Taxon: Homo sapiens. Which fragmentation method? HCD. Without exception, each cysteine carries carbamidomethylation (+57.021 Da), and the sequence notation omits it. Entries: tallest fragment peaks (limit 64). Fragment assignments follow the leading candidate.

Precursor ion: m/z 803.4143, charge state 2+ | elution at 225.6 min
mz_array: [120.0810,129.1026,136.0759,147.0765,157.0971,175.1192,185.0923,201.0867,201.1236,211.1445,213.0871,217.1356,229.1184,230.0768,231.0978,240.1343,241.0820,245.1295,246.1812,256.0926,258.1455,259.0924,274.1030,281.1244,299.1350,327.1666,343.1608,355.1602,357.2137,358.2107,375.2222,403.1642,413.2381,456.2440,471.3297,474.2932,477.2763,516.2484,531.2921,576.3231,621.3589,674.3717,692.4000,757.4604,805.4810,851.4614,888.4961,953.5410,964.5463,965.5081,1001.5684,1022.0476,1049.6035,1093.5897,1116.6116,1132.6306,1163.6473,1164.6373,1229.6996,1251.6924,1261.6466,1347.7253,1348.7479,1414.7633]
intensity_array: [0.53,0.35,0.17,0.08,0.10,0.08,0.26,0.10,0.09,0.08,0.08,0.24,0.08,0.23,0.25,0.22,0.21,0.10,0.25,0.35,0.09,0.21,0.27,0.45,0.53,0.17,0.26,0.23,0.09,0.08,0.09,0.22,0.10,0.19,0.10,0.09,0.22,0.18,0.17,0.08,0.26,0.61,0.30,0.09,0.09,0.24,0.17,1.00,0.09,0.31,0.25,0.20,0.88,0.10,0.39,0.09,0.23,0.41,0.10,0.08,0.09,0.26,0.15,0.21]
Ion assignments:
y2 +KV: 246.18
y3 +E: 375.22
y4 +V: 474.29
y5 +F: 621.36
y6 +A: 692.40
y7 +L: 805.48
y9 +PF: 1049.60
y10 +N: 1163.65
y12 +PS: 1347.73
y12^2: 674.37
b2 +EE: 259.09
y3-H2O: 357.21
b2-H2O: 241.08
a2: 231.10
int PSN-H2O: 281.12
int PSN: 299.14
int PFL: 358.21
imm. F: 120.08
Putative peptide: EEPSNPFLAFVEKV
Match confidence: 0.99
Chemical formula: C75H112N16O23 | Explained intensity: 38% | Backbone bonds with an ion: 9 of 13 | Precursor neutral mass: 1604.814 Da